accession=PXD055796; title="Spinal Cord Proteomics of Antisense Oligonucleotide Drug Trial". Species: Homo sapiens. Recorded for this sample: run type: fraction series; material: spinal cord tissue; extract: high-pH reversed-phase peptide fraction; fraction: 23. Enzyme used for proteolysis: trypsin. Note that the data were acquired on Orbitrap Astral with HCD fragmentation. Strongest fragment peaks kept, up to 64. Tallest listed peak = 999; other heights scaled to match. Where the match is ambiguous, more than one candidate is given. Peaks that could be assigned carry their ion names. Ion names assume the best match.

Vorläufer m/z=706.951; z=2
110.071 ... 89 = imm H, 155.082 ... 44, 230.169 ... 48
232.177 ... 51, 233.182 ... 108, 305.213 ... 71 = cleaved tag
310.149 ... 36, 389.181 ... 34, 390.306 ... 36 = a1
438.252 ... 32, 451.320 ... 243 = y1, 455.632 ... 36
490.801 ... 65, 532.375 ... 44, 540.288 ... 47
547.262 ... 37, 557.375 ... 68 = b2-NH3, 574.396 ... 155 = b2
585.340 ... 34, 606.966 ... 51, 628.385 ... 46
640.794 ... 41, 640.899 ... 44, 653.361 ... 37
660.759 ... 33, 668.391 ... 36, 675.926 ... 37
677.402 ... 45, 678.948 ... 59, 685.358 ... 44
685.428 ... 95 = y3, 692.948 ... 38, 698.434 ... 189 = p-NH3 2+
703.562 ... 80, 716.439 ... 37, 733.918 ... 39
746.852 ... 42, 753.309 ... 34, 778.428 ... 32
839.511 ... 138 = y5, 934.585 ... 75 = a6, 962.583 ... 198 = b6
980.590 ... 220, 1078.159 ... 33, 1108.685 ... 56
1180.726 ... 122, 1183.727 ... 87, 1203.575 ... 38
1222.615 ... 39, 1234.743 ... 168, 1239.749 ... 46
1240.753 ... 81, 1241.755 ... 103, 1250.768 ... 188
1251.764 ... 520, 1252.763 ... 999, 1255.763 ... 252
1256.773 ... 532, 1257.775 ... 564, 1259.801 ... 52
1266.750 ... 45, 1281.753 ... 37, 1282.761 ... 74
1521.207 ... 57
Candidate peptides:
1) [TMTpro]-LRPGPHK[TMTpro]	75%
Precursor neutral mass: 1411.887 Da